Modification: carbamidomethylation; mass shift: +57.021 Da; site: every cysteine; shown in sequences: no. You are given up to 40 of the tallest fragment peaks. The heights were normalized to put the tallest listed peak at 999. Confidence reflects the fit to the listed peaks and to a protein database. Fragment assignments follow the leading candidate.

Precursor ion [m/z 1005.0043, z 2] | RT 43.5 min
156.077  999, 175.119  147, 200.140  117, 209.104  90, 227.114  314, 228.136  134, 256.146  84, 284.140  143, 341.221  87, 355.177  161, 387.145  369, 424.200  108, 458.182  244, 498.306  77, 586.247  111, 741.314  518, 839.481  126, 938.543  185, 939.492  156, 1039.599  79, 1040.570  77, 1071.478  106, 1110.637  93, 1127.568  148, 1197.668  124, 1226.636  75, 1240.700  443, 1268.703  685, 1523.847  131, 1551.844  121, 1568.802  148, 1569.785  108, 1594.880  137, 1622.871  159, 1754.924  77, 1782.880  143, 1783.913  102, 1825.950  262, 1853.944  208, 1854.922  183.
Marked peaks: 156.077 y1 | 209.104 y2-H2O | 227.114 y2 | 256.146 internal PW-CO | 284.140 internal PW | 355.177 internal APW | 387.145 y3 | 458.182 y4 | 498.306 b4 | 586.247 internal PWACA | 741.314 y6 | 839.481 b8 | 938.543 b9 | 1039.599 b10 | 1071.478 y10 | 1110.637 b11 | 1197.668 b12 | 1240.700 a13 | 1268.703 b13 | 1523.847 a15 | 1551.844 b15 | 1594.880 a16 | 1622.871 b16 | 1782.880 b17 | 1825.950 a18 | 1853.944 b18
Proposed peptide: LLRDQAAAVTASAPWACAH
P(correct): 0.99
Competing matches: none
Mods: only the fixed ones | Elemental formula: C87H137N27O26S | Matched intensity: 79% | Bonds covered: 11 of 18 | Neutral mass: 2007.994 Da | Order taken from the database: L1-D4, Q5-A8, P14-W15
Probable co-eluting peptide: QVIVGGEVVSTPHLSQAMR/2 at m/z 1004.54, with 175.119 y1 | 228.136 b2 | 341.221 b3 | 939.492 y8 | 1127.568 y10 | 1226.636 y11 | 1568.802 y15

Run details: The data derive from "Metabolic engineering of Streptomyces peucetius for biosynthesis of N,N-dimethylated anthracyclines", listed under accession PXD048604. This sample is of Streptomyces peucetius subsp. caesius origin. The industrial Streptomyces peucetius strain G001 was engineered with aclarubicin and rhodomycin pathway genes and a dnrS deletion to produce N,N-dimethylated anthracyclines. Label-free quantitative proteomics of the engineered strain MAG304, grown in E1 medium and harvested after 2, 3 or 4 days, was used to check whether the P450 DoxA is abundant enough. Peptides were produced with trypsin as the protease. Peptides were fragmented with HCD and the spectra were recorded on Q Exactive HF.